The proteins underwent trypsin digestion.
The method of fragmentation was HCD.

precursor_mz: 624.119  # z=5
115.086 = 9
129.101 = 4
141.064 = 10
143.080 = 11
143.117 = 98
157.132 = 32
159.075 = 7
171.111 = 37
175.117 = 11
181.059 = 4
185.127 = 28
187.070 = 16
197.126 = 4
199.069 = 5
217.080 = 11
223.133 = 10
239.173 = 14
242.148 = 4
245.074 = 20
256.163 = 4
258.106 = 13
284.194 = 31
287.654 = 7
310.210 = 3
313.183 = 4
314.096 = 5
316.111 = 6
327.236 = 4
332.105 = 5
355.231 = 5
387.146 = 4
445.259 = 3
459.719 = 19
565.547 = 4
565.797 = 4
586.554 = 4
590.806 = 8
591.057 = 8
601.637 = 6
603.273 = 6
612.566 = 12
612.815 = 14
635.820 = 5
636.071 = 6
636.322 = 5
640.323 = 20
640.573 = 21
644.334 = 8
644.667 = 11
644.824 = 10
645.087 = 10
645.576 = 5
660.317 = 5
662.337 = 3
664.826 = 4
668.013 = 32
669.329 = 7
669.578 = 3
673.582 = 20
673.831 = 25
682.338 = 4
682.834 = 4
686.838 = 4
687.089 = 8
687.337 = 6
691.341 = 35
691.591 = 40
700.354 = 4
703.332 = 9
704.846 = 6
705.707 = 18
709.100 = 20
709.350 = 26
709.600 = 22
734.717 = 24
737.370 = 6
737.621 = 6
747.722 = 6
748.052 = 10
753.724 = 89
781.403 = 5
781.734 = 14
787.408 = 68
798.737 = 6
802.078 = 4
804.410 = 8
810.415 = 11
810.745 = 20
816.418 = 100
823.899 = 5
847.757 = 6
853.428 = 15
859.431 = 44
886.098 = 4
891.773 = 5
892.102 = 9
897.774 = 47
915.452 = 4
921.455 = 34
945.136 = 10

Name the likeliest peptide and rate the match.
GILAADESTGSIAKRLQSIGTENTEENRR
Confidence: 99%

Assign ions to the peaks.
175.12,y1
445.26,y3
223.13,y3(2+)
287.65,y4(2+)
459.72,y7(2+)
603.27,y10(2+)
703.33,y12(2+)
823.90,y14(2+)
601.64,y15(3+)
644.33,y16(3+)
668.01,y17(3+)
705.71,y18(3+)
734.72,y19(3+)
753.72,y20(3+)
787.41,y21(3+)
816.42,y22(3+)
859.43,y23(3+)
897.77,y24(3+)
921.46,y25(3+)
945.14,y26(3+)
171.11,b2
284.19,b3
355.23,b4
143.12,a2
327.24,a4
115.09,internal-AA-CO
141.06,internal-TG-H2O
143.08,internal-AA
157.13,internal-LA-CO
159.08,internal-TG
185.13,internal-LA
187.07,internal-AD
199.07,internal-ES-H2O
217.08,internal-ES
242.15,internal-LQ
245.07,internal-DE
256.16,internal-LAA
258.11,internal-AAD
314.10,internal-DES-H2O
316.11,internal-ADE
332.11,internal-DES
387.15,internal-AADE
644.67,y16(3+) isotope